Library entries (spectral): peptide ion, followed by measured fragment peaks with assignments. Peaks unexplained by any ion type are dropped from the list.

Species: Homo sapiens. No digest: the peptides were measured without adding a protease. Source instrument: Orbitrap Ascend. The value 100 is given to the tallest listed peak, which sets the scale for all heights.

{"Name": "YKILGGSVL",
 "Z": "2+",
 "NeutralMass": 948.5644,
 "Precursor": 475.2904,
 "ms2": [[132.102, 48, "y1+"], [136.076, 17, "imm. Y"], [231.170, 15, "y2+"], [292.166, 21, "b2+"], [301.151, 9, "internal-GGSV"], [355.271, 9, "internal-KIL"], [405.250, 22, "b3+"], [414.235, 9, "y5-H2O+"], [518.334, 22, "b4+"], [632.376, 9, "b6+"], [691.416, 7, "a7+"], [701.398, 66, "b7-H2O+"], [719.410, 100, "b7+"], [786.509, 8, "y8+"], [790.482, 39, "a8+"], [800.467, 34, "b8-H2O+"], [818.478, 71, "b8+"]]}
ID confidence: confident, 99%

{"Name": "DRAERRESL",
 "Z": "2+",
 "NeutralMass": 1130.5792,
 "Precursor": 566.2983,
 "ms2": [[255.108, 2, "b2-NH3+"], [472.216, 3, "b4+"], [499.778, 2, "y8-H2O++"], [500.271, 7, "y8-NH3++"], [504.278, 3, "y4+"], [766.406, 8, "b6-H2O+"], [784.418, 9, "b6+"], [983.467, 16, "b8-NH3+"], [1000.486, 30, "b8+"], [1016.561, 40, "y8+"], [1131.587, 100, "parent+"]]}
ID confidence: confident, 99%

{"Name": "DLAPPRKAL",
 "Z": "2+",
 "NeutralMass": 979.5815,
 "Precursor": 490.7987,
 "ms2": [[132.102, 8, "y1+"], [200.140, 5, "internal-KA"], [201.124, 43, "a2+"], [229.118, 12, "b2+"], [300.156, 4, "b3+"], [584.389, 16, "y5+"], [681.441, 100, "y6+"], [752.477, 38, "y7+"], [980.594, 35, "parent+"]]}
ID confidence: confident, 99%

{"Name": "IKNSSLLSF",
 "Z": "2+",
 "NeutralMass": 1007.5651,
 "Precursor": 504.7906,
 "ms2": [[120.081, 97, "imm. F"], [166.086, 94, "y1+"], [173.129, 8, "internal-SL-CO"], [201.124, 8, "internal-SL"], [235.108, 9, "y2-H2O+"], [253.118, 100, "y2+"], [643.378, 31, "b6+"], [739.431, 9, "b7-NH3+"], [756.455, 44, "b7+"], [825.485, 13, "b8-H2O+"], [895.489, 12, "y8+"]]}
ID confidence: probable, 95%

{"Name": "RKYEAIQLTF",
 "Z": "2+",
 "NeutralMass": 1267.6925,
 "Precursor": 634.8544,
 "ms2": [[120.081, 11, "imm. F"], [136.076, 100, "imm. Y"], [166.087, 7, "y1+"], [187.145, 6, "internal-LT-CO"], [215.139, 8, "internal-LT"], [242.151, 7, "internal-IQ"], [267.134, 25, "y2+"], [501.791, 11, "b8++"], [552.314, 13, "b9++"], [648.348, 7, "b5+"], [733.438, 14, "a6+"], [761.431, 23, "b6+"], [871.482, 11, "b7-H2O+"], [872.468, 9, "b7-NH3+"], [889.489, 68, "b7+"], [974.582, 41, "a8+"], [1002.576, 39, "b8+"], [1085.614, 15, "b9-H2O+"]]}
ID confidence: confident, 99%

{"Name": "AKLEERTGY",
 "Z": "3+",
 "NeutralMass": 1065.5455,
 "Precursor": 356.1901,
 "ms2": [[136.076, 100, "imm. Y"], [182.082, 23, "y1+"], [200.140, 12, "b2+"], [239.103, 6, "y2+"], [444.222, 6, "internal-ERTG"], [496.252, 11, "y4+"], [528.279, 13, "internal-LEER"], [607.282, 7, "y5-H2O+"], [625.295, 17, "y5+"], [727.410, 6, "b6+"], [736.322, 7, "y6-H2O+"], [754.335, 18, "y6+"], [849.410, 4, "y7-H2O+"], [867.423, 13, "y7+"], [867.469, 5, "b8-H2O+"], [885.475, 6, "b8+"], [995.518, 9, "y8+"]]}
ID confidence: confident, 99%